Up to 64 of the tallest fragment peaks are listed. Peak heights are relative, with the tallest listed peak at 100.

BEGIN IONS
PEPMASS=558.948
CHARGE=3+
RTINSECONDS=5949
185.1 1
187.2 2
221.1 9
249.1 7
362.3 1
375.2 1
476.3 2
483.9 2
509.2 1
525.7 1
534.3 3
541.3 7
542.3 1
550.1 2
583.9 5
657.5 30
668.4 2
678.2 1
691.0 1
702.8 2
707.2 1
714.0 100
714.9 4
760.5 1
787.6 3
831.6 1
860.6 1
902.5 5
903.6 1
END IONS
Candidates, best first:
#1 TFIFVTHDMDEAIK(+8) [0.99]
Elemental formula: C70[13C]6H115N15[15N]2O23S
Calculated monoisotopic mass: 1673.8214 Da
Bond coverage: 6 of 13
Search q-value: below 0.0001
Source protein: Quaternary amine transport ATP-binding protein (opuCA, A0A0H3KAE1)
Fragment assignments: a2 221.1, b2 249.1, y8++ 483.9, y9++ 534.3, y10++ 583.9, y11++ 657.5, y12++ 714.0, y13++ 787.6

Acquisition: This one is from Staphylococcus aureus subsp. aureus str. Newman. The enzyme used for digestion was trypsin. The spectra were recorded with CID fragmentation. MS2 resolution: low (0.5 m/z tolerance).